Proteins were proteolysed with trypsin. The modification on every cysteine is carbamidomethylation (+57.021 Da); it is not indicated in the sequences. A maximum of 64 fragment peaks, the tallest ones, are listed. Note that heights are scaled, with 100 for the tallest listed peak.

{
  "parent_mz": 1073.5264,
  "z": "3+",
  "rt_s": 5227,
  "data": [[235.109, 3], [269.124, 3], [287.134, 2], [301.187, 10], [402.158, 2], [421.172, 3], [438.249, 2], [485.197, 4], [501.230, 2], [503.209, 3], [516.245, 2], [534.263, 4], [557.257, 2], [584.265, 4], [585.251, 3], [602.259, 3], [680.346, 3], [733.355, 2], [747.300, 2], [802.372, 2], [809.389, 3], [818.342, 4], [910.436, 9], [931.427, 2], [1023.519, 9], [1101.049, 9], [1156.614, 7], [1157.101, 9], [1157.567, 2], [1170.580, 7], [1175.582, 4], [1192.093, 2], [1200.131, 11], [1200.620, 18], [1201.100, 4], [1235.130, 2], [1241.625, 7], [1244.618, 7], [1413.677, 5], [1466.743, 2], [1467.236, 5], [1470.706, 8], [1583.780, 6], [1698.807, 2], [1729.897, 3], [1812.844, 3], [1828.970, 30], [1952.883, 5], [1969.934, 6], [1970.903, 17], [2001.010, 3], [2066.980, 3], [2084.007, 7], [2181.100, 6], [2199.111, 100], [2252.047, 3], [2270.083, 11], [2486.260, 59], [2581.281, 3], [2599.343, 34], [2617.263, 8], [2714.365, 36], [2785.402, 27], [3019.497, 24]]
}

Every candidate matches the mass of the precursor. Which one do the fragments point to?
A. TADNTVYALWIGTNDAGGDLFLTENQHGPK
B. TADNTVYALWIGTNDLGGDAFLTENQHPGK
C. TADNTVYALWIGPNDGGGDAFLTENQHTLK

B
The b and y ion matches total 17 for A, 20 for B and 7 for C.

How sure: high, 85%
Interpreted peaks:
mz,ion
1970.903,y19
2270.083,y21
301.187,y3
910.436,y8
1023.519,y9
1470.706,y14
2617.263,y24
2084.007,y20
1241.625,y11
1170.580,y10
1583.780,y15
1413.677,y13
584.265,b6-H2O
485.197,b5-H2O
809.389,y7
680.346,y6
585.251,b6-NH3
2066.980,y20-NH3
503.209,b5
1812.844,y17
1192.093,y22++
438.249,y4
402.158,b4
1698.807,y16
Further peaks fit a co-eluting peptide: AQSFADLSSLPTGDVGLLRDECQQAASLLR/3 at m/z 1073.54, with b3 287.134, b7 733.355, y10 1175.582, y15 1729.897, y16 1828.970, y18 2001.010, y20 2199.111, y23 2486.260, y24 2599.343, y25 2714.365, y26 2785.402, y28 3019.497